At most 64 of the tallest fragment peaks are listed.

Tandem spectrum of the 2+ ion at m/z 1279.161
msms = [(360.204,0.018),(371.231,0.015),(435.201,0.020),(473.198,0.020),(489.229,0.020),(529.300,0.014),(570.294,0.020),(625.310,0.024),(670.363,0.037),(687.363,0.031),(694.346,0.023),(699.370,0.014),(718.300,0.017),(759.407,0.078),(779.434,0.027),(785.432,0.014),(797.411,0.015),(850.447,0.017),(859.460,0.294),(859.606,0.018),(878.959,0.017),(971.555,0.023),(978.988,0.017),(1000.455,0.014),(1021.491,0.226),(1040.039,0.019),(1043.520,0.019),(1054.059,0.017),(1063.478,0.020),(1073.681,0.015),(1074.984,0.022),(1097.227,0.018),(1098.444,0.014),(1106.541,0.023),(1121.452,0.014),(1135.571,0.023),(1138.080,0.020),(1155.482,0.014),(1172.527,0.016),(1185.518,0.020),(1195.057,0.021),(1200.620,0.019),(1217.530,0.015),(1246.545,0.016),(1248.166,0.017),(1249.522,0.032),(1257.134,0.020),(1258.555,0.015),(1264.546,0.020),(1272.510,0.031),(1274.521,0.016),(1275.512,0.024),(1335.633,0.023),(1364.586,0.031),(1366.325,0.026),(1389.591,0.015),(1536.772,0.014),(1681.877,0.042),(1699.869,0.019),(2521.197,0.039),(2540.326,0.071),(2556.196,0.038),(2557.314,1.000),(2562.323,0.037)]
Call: SAVLTGSAATPPEGAILPETYEVQR
Reliability: high
Monoisotopic mass: 2556.3071 Da
Bonds covered: 7 of 24
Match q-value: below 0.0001
Precursor neutral mass: 2556.307 Da
Fragment matches:
mz,ion
694.346,y5
1021.491,y8
1043.520,y20(2+)
371.231,b4
529.300,b6
687.363,b8
859.460,b10
1681.877,y15-NH3
2557.314,precursor

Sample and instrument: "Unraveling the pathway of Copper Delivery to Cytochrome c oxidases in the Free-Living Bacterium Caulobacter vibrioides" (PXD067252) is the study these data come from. Biological source: Caulobacter vibrioides NA1000. Recorded for this sample: strain: NA1000; material: whole cells. Digestion protease: trypsin. Run on timsTOF Pro.